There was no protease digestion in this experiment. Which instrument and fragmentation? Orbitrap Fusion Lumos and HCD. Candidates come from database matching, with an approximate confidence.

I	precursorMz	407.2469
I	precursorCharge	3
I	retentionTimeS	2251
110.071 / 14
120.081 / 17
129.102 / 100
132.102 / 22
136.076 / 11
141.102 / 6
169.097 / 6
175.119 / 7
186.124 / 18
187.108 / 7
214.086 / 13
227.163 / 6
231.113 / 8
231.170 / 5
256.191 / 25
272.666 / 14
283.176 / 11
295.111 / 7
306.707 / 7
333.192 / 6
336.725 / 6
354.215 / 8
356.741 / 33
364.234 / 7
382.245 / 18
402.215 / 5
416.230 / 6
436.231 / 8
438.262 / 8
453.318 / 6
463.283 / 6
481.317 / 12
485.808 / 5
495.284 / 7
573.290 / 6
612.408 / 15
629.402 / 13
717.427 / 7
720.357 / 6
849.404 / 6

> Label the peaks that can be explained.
[(132.10, "y(1) +L"), (231.17, "y(2) +V"), (612.41, "y(6)"), (306.71, "y(6)^2+"), (186.12, "b(2) +GK"), (333.19, "b(3) +F"), (495.28, "b(9)^2+"), (169.10, "b(2)-NH3"), (416.23, "b(4)-CH4SO"), (283.18, "internal KPG"), (382.25, "internal PGKV"), (120.08, "immonium F")]

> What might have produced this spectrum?
GKFM[Oxidation]KPGKVVL [very strong, 99%]

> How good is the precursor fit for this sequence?
A theoretical m/z of 407.2459 puts the error at +2.5 ppm.

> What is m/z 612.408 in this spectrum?
m/z: 612.408 | Ion: y(6) | Description: the last 6 residues (PGKVVL), charge 1+

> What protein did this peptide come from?
Large ribosomal subunit protein eL27 (RPL27, P61353), residues 2 to 12.